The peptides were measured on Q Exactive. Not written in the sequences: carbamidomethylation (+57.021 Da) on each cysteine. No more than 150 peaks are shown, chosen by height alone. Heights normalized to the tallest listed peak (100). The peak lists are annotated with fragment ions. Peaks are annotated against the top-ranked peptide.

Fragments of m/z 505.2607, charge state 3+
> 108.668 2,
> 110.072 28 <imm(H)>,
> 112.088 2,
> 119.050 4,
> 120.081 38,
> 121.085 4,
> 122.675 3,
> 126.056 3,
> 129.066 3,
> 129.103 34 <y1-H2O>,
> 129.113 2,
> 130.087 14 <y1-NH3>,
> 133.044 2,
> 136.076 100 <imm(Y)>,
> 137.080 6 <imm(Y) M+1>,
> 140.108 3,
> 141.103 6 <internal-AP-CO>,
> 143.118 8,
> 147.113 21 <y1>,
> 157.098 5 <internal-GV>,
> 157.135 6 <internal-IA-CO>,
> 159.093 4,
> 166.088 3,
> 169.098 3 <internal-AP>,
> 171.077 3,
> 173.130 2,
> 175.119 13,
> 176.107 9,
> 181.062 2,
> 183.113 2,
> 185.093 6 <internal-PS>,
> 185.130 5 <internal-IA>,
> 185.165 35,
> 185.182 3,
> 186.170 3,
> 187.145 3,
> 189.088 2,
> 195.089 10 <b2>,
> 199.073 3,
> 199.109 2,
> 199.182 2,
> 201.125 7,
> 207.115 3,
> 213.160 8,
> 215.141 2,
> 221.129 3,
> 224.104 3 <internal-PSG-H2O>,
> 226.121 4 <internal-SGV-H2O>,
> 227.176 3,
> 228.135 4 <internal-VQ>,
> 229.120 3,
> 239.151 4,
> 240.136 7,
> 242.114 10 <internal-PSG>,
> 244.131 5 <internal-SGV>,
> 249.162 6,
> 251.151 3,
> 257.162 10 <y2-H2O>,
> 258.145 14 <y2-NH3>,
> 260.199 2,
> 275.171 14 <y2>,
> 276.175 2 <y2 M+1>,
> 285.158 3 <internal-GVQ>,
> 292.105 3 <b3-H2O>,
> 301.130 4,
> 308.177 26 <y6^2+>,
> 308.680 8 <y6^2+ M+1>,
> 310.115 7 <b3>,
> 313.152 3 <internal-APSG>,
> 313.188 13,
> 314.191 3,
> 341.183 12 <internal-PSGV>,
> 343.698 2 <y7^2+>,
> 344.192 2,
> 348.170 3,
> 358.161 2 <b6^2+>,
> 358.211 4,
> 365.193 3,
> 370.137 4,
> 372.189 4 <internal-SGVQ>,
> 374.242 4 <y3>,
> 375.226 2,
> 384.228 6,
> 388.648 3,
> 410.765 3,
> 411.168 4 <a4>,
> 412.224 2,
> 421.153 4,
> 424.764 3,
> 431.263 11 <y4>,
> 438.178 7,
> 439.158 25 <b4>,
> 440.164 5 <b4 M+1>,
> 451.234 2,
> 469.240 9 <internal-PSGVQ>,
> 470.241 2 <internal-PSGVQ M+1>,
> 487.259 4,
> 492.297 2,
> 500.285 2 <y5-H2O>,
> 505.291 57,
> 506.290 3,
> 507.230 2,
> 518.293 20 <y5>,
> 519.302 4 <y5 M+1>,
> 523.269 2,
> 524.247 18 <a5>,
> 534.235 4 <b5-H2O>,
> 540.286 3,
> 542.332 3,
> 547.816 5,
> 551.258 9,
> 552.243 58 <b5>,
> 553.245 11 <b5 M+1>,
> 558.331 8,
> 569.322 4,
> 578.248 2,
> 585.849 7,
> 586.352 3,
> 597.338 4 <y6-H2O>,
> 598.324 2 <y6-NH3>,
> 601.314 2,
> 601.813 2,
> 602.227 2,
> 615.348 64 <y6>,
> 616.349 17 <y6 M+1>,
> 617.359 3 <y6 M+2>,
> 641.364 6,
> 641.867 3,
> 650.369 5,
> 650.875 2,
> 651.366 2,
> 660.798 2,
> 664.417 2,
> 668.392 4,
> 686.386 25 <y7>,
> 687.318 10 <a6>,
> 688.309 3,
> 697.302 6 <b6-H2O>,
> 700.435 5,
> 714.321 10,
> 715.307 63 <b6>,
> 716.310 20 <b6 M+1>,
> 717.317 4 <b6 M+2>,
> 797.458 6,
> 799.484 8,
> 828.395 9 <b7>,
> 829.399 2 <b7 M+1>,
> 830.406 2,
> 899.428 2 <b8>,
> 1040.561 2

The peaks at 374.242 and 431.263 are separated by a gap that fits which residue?
gap=57.021; residue=glycine (G); residue mass=57.021

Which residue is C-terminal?
It is lysine (K).

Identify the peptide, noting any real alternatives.
HGN[+0.9840]EIYIAPSGVQK, firm

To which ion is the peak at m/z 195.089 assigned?
m/z 195.089 corresponds to b2, i.e. the first 2 residues (HG), charge 1+.

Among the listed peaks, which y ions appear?
y1, y2, y3, y4, y5, y6 and y7.

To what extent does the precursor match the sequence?
Compared with the calculated m/z (505.2597), the error amounts to +2.0 ppm.

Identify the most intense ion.
m/z 136.076 is identified as imm(Y), representing the immonium ion of tyrosine.